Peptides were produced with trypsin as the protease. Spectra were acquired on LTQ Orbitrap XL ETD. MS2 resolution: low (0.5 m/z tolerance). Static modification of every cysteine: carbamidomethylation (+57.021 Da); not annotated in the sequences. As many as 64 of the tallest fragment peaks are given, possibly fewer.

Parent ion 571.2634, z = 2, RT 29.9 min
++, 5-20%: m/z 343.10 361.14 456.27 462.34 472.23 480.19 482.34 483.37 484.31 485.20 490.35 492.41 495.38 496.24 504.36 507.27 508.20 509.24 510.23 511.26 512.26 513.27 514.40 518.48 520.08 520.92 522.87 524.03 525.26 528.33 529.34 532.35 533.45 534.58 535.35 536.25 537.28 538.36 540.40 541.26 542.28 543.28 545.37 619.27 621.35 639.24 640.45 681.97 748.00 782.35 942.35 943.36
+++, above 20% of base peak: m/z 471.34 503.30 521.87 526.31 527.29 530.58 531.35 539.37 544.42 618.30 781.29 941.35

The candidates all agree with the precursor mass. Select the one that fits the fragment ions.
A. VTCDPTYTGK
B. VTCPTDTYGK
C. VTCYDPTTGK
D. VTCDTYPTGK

Select C (VTCYDPTTGK).

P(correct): 99%
Assigned peaks: 343.10: b3-H2O; 361.14: b3; 471.34: y8^2; 485.20: y5-H2O; 496.24: a4; 503.30: y5; 504.36: y5 iso1; 521.87: y9^2; 524.03: b4; 618.30: y6; 619.27: y6 iso1; 639.24: b5; 781.29: y7; 782.35: y7 iso1; 941.35: y8; 942.35: y8 iso1